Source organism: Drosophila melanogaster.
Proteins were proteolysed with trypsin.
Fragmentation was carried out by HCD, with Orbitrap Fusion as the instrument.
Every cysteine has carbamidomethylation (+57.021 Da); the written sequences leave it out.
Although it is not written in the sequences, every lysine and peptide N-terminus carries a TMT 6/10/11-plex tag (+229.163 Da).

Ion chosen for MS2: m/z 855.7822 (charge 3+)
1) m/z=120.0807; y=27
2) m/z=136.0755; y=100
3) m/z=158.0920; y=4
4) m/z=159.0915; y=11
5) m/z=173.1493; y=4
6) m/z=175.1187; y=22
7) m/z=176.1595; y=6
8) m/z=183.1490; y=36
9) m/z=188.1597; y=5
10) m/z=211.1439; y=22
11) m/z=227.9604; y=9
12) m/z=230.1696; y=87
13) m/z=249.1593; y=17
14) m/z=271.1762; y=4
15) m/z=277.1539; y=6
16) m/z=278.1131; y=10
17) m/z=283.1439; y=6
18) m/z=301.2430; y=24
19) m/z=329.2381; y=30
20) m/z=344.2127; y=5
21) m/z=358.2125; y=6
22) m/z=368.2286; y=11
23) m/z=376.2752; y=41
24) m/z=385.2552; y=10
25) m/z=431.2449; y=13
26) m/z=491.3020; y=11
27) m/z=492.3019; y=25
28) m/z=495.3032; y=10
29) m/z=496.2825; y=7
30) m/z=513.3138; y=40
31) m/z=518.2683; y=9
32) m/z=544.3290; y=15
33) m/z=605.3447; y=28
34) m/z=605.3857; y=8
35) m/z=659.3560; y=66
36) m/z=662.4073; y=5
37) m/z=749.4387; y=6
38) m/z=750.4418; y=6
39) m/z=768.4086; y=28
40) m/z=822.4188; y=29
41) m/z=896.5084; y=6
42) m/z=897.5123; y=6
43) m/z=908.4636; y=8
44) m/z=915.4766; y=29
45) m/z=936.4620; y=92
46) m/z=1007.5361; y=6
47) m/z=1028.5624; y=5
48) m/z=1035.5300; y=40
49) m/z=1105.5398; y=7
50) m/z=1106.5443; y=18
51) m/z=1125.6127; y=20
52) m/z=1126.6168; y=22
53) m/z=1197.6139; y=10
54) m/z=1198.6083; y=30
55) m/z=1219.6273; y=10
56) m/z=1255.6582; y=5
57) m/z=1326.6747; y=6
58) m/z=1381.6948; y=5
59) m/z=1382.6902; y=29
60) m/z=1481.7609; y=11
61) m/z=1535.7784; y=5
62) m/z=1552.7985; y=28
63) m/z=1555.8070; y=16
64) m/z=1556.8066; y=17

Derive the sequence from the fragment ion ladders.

Precursor record: m/z 855.7822 | charge 3+ | neutral mass 2564.325 Da.

y ions, from the C-terminus, starting at water plus a proton (19.018):
y1 376.2752: +357.2574 = K(+229.16)
y2 491.3020: +115.0268 = D
y3 605.3447: +114.0427 = N
y4 768.4086: +163.0639 = Y
y5 915.4766: +147.0680 = F
y6 1028.5624: +113.0858 = L/I
y7 1125.6127: +97.0503 = P
Subtracting the last y ion from MH+: 1439.72 = a stretch of undetermined residues

Reading from the N-terminal end, the b series starts at a proton (1.007):
b1 344.2127: +343.2054 = N with the terminal +229.16
b2 431.2449: +87.0322 = S
b3 544.3290: +113.0841 = L/I
b4 659.3560: +115.0270 = D
b5 822.4188: +163.0628 = Y
b6 936.4620: +114.0432 = N
b7 1035.5300: +99.0680 = V

Across the two ladders, b 1035.5300 to the complement of y 1125.6127: 405.20 = a stretch of undetermined residues

Putting the steps together: NSLDYNV[405.20 Da]PLFYNDK. This is not a full sequence. Leu and Ile weigh the same, so both are written L.

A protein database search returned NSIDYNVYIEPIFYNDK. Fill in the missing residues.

405.20 Da is YIE, whose residues add up to 405.190.
Whole peptide: calculated 2564.320 Da, measured 2564.325.

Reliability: firm
Peak annotations: 376.2752 -> y1 +K, 491.3020 -> y2 +D, 605.3447 -> y3 +N, 768.4086 -> y4 +Y, 915.4766 -> y5 +F, 1028.5624 -> y6 +I, 1125.6127 -> y7 +P, 344.2127 -> b1 +N, 431.2449 -> b2 +S, 544.3290 -> b3 +I, 659.3560 -> b4 +D, 822.4188 -> b5 +Y, 936.4620 -> b6 +N, 1035.5300 -> b7 +V, 908.4636 -> a6, 1007.5361 -> a7, 183.1490 -> int PI-CO, 211.1439 -> int PI, 249.1593 -> int YI-CO, 277.1539 -> int YI, 278.1131 -> int YN, 358.2125 -> int PIF, 120.0807 -> F immonium, 136.0755 -> Y immonium, 230.1696 -> cleaved tag, 1126.6168 -> y7 13C